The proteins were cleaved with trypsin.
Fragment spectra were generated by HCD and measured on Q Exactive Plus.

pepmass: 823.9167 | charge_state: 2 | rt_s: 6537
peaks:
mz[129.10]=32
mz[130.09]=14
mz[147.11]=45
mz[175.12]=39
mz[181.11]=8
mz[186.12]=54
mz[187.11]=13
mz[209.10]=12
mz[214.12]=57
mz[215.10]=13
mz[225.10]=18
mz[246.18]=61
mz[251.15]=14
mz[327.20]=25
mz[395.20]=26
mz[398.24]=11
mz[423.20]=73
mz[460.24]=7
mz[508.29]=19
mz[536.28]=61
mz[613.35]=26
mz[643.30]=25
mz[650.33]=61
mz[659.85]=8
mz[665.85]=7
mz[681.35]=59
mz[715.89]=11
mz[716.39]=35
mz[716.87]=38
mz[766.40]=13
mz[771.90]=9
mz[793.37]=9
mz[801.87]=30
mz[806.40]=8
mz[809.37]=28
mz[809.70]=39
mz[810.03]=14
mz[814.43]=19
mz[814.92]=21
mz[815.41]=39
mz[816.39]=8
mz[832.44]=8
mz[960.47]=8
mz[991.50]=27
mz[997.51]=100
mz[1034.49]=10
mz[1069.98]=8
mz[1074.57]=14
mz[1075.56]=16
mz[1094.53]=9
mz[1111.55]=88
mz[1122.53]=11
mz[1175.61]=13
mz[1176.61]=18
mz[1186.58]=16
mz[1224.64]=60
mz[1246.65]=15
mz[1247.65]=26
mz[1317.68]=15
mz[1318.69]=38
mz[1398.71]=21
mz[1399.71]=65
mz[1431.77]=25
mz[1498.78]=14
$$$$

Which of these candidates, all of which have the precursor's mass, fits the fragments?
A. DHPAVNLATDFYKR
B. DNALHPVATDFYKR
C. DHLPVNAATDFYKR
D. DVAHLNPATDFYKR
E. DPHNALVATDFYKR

The answer is D, DVAHLNPATDFYKR.

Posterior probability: 99%
Fragment assignments:
y1	175.12
int(AH-CO)	181.11
a2	187.11
int(AH)	209.10
b2	215.10
int(HL)	251.15
a4	395.20
b4	423.20
b9^2+	460.24
a5	508.29
b5	536.28
y4	613.35
b6	650.33
y11^2+	681.35
y12^2+	716.87
y13^2+	766.40
prec-H2O^2+	814.92
prec-NH3^2+	815.41
y8	997.51
b10	1034.49
y9-NH3	1094.53
y9	1111.55
y10	1224.64